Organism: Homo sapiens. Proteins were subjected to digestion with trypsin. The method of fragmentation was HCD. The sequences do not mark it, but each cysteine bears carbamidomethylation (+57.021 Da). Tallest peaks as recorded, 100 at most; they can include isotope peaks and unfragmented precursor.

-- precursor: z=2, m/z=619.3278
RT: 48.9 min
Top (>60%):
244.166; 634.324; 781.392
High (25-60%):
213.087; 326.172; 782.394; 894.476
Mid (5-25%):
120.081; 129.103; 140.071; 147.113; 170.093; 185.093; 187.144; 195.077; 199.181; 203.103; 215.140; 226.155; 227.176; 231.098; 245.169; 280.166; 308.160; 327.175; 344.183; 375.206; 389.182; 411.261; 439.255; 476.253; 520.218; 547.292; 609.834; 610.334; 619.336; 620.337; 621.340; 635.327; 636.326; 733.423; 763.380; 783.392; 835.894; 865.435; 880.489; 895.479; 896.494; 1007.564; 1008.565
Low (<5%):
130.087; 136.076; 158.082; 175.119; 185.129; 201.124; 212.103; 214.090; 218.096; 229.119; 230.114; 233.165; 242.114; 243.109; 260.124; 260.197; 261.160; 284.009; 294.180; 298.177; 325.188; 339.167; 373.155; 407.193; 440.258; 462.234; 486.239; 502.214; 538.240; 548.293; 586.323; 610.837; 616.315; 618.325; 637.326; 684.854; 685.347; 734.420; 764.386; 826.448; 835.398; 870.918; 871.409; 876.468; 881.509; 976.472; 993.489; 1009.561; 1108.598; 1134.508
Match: Q[Deamidated]TLLFSATMPK (99%)
Modifications: deamidation on Q1
Elemental formula: C56H92N12O17S
Monoisotopic mass: 1236.6424 Da
Precursor error: -1.1 ppm
Bonds covered: 10 of 10
From protein: Probable ATP-dependent RNA helicase DDX41 (DDX41, Q9UJV9)
Protein positions: 370-380
Precursor neutral mass: 1236.641 Da
Order taken from the database: none
Fragment matches: 147.11 (y1), 244.17 (y2), 375.21 (y3), 476.25 (y4), 547.29 (y5), 634.32 (y6), 781.39 (y7), 894.48 (y8), 1007.56 (y9), 1108.60 (y10), 231.10 (b2), 344.18 (b3), 129.10 (y1-H2O), 130.09 (y1-NH3), 226.16 (y2-H2O), 616.32 (y6-H2O), 763.38 (y7-H2O), 876.47 (y8-H2O), 213.09 (b2-H2O), 326.17 (b3-H2O), 439.26 (b4-H2O), 586.32 (b5-H2O), 976.47 (b9-H2O), 203.10 (a2), 187.14 (int TL-CO), 199.18 (int LL-CO), 215.14 (int TL), 227.18 (int LL), 233.17 (int LF-CO), 242.11 (int SAT-H2O), 260.12 (int SAT), 261.16 (int LF), 407.19 (int FSAT), 120.08 (F immonium), 214.09 (b2-H2O M+1), 245.17 (y2 M+1), 327.18 (b3-H2O M+1), 440.26 (b4-H2O M+1), 548.29 (y5 M+1), 635.33 (y6 M+1), 636.33 (y6 M+2), 637.33 (y6 M+3), 764.39 (y7-H2O M+1), 782.39 (y7 M+1), 783.39 (y7 M+2), 895.48 (y8 M+1), 1008.57 (y9 M+1), 1009.56 (y9 M+2)